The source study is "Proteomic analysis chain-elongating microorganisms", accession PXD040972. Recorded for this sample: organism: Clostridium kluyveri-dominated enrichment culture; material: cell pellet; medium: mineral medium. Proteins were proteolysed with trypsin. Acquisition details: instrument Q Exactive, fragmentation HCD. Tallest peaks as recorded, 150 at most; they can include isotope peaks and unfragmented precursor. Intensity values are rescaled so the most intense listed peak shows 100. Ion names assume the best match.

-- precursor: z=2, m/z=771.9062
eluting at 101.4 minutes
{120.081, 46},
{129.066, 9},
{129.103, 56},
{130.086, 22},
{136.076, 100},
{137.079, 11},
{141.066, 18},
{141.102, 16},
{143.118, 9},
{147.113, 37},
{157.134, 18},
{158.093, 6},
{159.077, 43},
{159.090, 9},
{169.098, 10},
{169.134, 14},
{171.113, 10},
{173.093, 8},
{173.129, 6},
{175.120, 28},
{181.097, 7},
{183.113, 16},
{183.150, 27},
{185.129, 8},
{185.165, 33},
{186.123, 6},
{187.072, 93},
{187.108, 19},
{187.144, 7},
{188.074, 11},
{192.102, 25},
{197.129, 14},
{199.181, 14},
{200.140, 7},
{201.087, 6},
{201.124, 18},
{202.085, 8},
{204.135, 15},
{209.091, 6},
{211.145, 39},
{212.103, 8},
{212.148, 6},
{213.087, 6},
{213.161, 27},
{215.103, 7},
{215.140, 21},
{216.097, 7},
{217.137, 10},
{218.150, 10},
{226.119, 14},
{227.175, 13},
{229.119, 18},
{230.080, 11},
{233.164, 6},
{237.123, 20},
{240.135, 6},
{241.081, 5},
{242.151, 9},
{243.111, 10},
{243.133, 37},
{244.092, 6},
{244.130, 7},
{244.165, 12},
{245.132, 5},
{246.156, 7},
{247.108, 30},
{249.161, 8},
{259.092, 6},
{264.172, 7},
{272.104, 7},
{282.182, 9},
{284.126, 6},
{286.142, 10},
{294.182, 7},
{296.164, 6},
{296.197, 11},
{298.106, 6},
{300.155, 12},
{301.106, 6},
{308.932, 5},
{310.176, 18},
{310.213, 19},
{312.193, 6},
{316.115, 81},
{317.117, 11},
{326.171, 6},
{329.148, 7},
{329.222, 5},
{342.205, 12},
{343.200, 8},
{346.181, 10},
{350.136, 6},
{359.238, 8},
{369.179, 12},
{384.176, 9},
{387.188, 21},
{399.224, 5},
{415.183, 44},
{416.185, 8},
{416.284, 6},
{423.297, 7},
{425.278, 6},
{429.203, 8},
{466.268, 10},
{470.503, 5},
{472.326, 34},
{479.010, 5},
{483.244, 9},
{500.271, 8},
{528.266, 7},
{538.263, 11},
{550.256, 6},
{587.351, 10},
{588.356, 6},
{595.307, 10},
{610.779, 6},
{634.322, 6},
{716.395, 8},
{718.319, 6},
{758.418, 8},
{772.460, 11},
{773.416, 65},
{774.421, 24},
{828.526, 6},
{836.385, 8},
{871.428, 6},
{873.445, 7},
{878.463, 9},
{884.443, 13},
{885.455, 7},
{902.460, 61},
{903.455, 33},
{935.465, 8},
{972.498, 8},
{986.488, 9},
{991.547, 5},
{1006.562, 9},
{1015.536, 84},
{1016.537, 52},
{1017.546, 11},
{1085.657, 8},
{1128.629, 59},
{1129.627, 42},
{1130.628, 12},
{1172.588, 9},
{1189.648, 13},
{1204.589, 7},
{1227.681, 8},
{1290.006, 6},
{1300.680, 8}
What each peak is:
* 175.120 = y1 +R
* 246.156 = y2 +A
* 359.238 = y3 +L
* 472.326 = y4 +L
* 587.351 = y5 +D
* 716.395 = y6 +E
* 902.460 = y8 +EG
* 1015.536 = y9 +I
* 1128.629 = y10 +I
* 187.072 = b2 +GE
* 316.115 = b3 +E
* 415.183 = b4 +V
* 528.266 = b5 +I
* 158.093 = y1-17
* 884.443 = y8-18
* 298.106 = b3-18
* 159.077 = a2
* 387.188 = a4
* 500.271 = a5
* 300.155 = internal IEG
* 342.205 = internal EVI
* 188.074 = b2 13C
* 317.117 = b3 13C
* 416.185 = b4 13C
* 588.356 = y5 13C
* 1016.537 = y9 13C
* 1017.546 = y9 13C2
* 1129.627 = y10 13C
* 1130.628 = y10 13C2
ID: GEEVIIEGEDLLAR [99%]
Modifications: none
Theoretical neutral mass: 1541.7937 Da
Mass error: +2.7 ppm
Backbone bonds with an ion: 11 of 13